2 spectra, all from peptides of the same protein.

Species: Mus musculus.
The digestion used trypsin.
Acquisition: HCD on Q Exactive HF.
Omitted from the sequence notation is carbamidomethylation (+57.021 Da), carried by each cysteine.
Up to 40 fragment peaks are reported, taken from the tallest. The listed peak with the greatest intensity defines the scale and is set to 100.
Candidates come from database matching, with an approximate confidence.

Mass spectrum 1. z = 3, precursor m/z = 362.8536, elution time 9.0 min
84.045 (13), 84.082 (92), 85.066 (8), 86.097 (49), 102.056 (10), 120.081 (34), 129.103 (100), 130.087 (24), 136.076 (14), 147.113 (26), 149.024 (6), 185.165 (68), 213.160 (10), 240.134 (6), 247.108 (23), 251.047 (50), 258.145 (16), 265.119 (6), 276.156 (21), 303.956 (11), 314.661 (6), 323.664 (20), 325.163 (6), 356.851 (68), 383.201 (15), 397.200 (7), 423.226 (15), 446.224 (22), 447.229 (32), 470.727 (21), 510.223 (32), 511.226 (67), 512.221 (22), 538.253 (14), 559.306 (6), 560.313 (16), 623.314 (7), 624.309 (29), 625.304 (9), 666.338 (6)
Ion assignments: {"y1 +K": 147.113, "y2 +E": 276.156, "y3 +F": 423.226, "y4 +D": 538.253, "b7(2+)": 470.727, "y1-H2O": 129.103, "y1-NH3": 130.087, "y2-H2O": 258.145, "y5-NH3(2+)": 325.163, "b5-H2O(2+)": 323.664, "b6-H2O(2+)": 397.200, "a1": 102.056, "a2": 265.119, "precursor-H2O(3+)": 356.851, "imm E-H2O": 84.045, "imm K-NH3": 84.082, "imm F": 120.081, "imm Y": 136.076}
Proposed sequence: EYKKDFEK - 99%

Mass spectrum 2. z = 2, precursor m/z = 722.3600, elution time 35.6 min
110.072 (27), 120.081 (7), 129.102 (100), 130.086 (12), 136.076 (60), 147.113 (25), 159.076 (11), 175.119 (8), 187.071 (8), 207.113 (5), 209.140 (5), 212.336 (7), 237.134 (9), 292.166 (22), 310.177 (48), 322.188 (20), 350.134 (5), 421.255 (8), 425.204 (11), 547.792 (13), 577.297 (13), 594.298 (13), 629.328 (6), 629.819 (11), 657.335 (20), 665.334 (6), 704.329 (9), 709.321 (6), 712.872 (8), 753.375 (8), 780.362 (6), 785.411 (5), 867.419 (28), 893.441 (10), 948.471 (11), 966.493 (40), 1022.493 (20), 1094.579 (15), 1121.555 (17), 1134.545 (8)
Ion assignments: {"y1 +K": 147.113, "y2 +Y": 310.177, "y3 +D": 425.204, "y6 +TNL": 753.375, "y7 +N": 867.419, "y8 +V": 966.493, "y9 +K": 1094.579, "y9(2+)": 547.792, "y10(2+) +Y": 629.328, "b2 +DA": 187.071, "b3 +Y": 350.134, "b5 +KV": 577.297, "b10": 1134.545, "y1-H2O": 129.102, "y1-NH3": 130.086, "y2-H2O": 292.166, "y8-H2O": 948.471, "a2": 159.076, "imm Y": 136.076}
Proposed sequence: DAYKVNTNLDYK - 99%

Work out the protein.
Nebulin (Neb, A0A571BF58).